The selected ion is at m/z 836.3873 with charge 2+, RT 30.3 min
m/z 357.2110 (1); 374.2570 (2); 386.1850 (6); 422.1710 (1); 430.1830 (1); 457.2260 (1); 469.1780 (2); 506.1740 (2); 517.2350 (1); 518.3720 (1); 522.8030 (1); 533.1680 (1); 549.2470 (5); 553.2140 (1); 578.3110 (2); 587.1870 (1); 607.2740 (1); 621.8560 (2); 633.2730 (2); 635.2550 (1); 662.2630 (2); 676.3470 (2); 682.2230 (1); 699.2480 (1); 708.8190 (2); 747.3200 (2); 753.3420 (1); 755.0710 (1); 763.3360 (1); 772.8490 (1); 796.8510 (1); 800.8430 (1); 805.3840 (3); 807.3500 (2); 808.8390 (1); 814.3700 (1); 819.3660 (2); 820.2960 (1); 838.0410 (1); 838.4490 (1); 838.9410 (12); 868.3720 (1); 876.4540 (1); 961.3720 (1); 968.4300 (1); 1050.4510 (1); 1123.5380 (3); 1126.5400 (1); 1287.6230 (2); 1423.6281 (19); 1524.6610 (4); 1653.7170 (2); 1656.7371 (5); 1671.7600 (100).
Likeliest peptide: FTHYGFDQNGMNLK
Estimated probability: 99%
Mods: none
Calculated monoisotopic mass: 1670.7511 Da
Precursor error: +5.3 ppm
Explained intensity: 63%
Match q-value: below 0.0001
Order taken from the database: F1-T2, G5-F6, N9-L13
Peak annotations: y6+ 676.3470 | y10+ 1123.5380 | y12+ 1423.6281 | b3+ 386.1850 | b4+ 549.2470 | b6+ 753.3420 | b7+ 868.3720 | b13++ 763.3360 | y3-NH3+ 357.2110 | precursor+ 1671.7600

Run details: Species sampled: Flavobacterium johnsoniae. The proteins were cleaved with trypsin. Data were collected on timsTOF Pro.